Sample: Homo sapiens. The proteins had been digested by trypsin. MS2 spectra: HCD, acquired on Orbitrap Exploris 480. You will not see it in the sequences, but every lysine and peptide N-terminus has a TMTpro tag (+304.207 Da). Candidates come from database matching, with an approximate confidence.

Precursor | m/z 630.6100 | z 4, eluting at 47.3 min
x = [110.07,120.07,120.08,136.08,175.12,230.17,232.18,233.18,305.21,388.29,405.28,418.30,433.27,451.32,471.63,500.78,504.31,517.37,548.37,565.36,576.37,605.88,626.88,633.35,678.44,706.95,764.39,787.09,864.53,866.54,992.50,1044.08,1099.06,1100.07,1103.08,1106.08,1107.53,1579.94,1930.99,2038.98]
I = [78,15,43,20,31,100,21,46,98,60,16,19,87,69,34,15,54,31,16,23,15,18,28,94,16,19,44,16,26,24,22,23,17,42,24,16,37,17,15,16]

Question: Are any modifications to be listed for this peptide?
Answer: Negative.

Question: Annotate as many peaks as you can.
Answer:
| m/z | ion |
|---|---|
| 305.21 | whole tag |
| 405.28 | a1 |
| 433.27 | b1 |
| 451.32 | y1 |
| 471.63 | y6(3+) |
| 504.31 | b2 |
| 576.37 | y4-NH3(2+) |
| 633.35 | b3 |
| 706.95 | y6(2+) |
| 764.39 | b4 |
| 992.50 | b6 |
| 1044.08 | y12(2+) |
| 1107.53 | b7 |

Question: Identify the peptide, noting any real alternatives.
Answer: QAEMLDDLMEKRK
Match confidence: very strong, 99%
Competing matches: none

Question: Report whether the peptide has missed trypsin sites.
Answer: Yes, 2: after K11 and R12.

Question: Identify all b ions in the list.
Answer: b1, b2, b3, b4, b6 and b7.